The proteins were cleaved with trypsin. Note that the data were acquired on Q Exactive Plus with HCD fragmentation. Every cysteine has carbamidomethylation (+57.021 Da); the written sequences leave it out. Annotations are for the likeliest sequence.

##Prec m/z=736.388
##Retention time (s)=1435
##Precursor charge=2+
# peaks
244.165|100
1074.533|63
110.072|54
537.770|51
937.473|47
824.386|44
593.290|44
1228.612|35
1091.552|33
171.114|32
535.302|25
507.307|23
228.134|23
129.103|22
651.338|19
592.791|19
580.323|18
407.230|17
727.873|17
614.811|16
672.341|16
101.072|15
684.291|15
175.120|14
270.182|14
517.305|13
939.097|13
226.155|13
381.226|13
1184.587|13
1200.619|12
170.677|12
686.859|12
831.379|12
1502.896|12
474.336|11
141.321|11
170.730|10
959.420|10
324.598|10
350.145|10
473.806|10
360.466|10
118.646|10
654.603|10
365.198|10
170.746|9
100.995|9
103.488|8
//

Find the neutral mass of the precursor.
1470.761 Da; that is (m/z − 1.00728) times 2.

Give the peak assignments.
244.165 [y2+ +PK], 381.226 [y3+ +H], 580.323 [y5+ +AQ], 824.386 [y7+ +DE], 937.473 [y8+ +I], 1074.533 [y9+ +H], 537.770 [y9++], 651.338 [y11++ +VQ], 686.859 [y12++ +A], 171.114 [b2+ +VA], 270.182 [b3+ +V], 535.302 [b5+ +QH], 1091.552 [b10+], 1228.612 [b11+ +H], 614.811 [b11++], 129.103 [y1-H2O+], 226.155 [y2-H2O+], 1184.587 [y10-H2O+], 592.791 [y10-H2O++], 593.290 [y10-NH3++], 507.307 [a5+], 1200.619 [a11+], 727.873 [p-NH3++], 228.134 [int. VQ], 101.072 [imm. Q], 110.072 [imm. H]

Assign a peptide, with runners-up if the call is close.
VAVQHIDEAQHPK
Estimated confidence: very strong

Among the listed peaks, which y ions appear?
y2, y3, y5, y7, y8, y9, y11 and y12.

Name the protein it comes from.
Uncharacterized protein (AXG93_374s1170, A0A176WHS5), residues 219 to 231.

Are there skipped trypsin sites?
No missed cleavages.